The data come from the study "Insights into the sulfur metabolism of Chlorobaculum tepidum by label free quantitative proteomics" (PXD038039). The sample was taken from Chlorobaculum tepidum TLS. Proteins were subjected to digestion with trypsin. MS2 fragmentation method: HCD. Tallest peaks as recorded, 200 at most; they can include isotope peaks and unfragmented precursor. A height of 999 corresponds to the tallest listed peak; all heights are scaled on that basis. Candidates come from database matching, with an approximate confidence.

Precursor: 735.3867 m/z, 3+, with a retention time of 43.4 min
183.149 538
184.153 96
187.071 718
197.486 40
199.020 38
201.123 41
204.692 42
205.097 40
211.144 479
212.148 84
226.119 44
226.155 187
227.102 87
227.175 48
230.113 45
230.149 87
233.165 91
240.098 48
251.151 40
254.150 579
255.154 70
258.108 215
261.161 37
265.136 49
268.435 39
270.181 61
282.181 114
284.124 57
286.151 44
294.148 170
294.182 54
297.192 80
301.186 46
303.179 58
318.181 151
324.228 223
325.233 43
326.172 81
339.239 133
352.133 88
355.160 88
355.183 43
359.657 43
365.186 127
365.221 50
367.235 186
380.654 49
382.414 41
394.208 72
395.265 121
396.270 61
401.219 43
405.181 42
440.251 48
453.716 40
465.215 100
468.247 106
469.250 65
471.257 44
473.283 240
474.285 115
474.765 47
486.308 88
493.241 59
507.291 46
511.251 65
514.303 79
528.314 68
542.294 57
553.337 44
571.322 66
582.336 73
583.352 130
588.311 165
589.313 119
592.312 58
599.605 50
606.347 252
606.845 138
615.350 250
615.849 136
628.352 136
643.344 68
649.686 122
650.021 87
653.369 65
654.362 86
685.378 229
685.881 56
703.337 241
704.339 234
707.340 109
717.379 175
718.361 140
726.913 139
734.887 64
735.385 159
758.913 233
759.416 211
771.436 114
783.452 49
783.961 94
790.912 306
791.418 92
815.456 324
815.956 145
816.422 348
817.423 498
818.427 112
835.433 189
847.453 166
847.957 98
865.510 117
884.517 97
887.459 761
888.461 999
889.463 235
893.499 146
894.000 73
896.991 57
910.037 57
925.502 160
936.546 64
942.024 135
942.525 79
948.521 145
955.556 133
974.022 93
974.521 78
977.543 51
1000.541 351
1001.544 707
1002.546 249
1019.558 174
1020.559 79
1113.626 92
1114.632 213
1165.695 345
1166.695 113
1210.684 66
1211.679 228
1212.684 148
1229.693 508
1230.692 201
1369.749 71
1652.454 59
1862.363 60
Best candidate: GEAPGVLFGM(ox)PIAIKDNIAM(ox)K (prob. 0.99)
Mods: oxidation on M10 and oxidation on M20; Elemental formula: C98H162N24O29S2; Monoisotopic mass: 2203.1381 Da; Bond coverage: 15 of 20; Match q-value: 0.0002; Protein match: Glutamyl-tRNA(Gln) amidotransferase subunit A (gatA, Q8KFQ4); Residues: 62-82; Taxon: Chlorobaculum tepidum; Residues the ladder does not order: G1-E2, G9-M10, P11-I12, N17-I18, M20-K21
Peak identities: 183.149 [internal-PI-CO] | 184.153 [internal-PI-CO+i] | 187.071 [b2] | 205.097 [internal-FG] | 211.144 [internal-PI] | 212.148 [internal-PI+i] | 226.119 [internal-APG] | 230.113 [a3] | 230.149 [y2-CH4SO] | 233.165 [internal-LF-CO] | 240.098 [b3-H2O] | 254.150 [internal-PGV] | 255.154 [internal-PGV+i] | 258.108 [b3] | 261.161 [internal-LF] | 270.181 [internal-GVL] | 282.181 [internal-PIA] | 294.148 [y2] | 301.186 [y3-CH4SO] | 318.181 [internal-LFG] | 352.133 [internal-FGM(ox)] | 355.160 [b4] | 365.186 [y3] | 367.235 [internal-PGVL] | 395.265 [internal-PIAI] | 396.270 [internal-PIAI+i] | 465.215 [internal-LFGM(ox)] | 471.257 [internal-IKDN] | 474.765 [y8(2+)] | 493.241 [b6-H2O] | 511.251 [b6] | 514.303 [internal-PGVLF] | 528.314 [y5-CH4SO] | 571.322 [internal-PGVLFG] | 583.352 [y11-CH4SO(2+)] | 592.312 [y5] | 606.347 [y11-H2O(2+)] | 606.845 [y11-H2O(2+)+i] | 615.350 [y11(2+)] | 615.849 [y11(2+)+i] | 643.344 [y6-CH4SO] | 649.686 [y18(3+)] | 650.021 [y18(3+)+i] | 685.378 [y13-CH4SO(2+)] | 685.881 [y13-CH4SO(2+)+i] | 707.340 [y6] | 717.379 [y13(2+)] | 735.385 [parent(3+)] | 758.913 [y14-CH4SO(2+)] | 759.416 [y14-CH4SO(2+)+i] | 771.436 [y7-CH4SO] | 790.912 [y14(2+)] | 791.418 [y14(2+)+i] | 815.456 [y15-CH4SO(2+)] | 815.956 [y15-CH4SO(2+)+i] | 817.423 [y7-H2O] | 818.427 [y7-H2O+i] | 835.433 [y7] | 847.453 [y15(2+)] | 847.957 [y15(2+)+i] | 884.517 [y8-CH4SO] | 893.499 [y17-CH4SO(2+)] | 894.000 [y17-CH4SO(2+)+i] | 896.991 [y16(2+)] | 925.502 [y17(2+)] | 942.024 [y18-CH4SO(2+)] | 942.525 [y18-CH4SO(2+)+i] | 948.521 [y8] | 955.556 [y9-CH4SO] | 974.022 [y18(2+)] | 974.521 [y18(2+)+i] | 1000.541 [y19-H2O(2+)] | 1001.544 [y9-H2O] | 1002.546 [y9-H2O+i] | 1019.558 [y9] | 1020.559 [y9+i] | 1114.632 [y10-H2O] | 1165.695 [y11-CH4SO] | 1166.695 [y11-CH4SO+i] | 1211.679 [y11-H2O] | 1212.684 [y11-H2O+i] | 1229.693 [y11] | 1230.692 [y11+i] | 1369.749 [y13-CH4SO]
Another precursor seems to contribute: AGEPLLALDDAVQR/2 at m/z 734.39, with 303.179 [y2] | 468.247 [b5] | 473.283 [y4] | 588.311 [y5] | 703.337 [y6] | 816.422 [y7] | 887.459 [y8] | 1113.626 [y10] | 1210.684 [y11]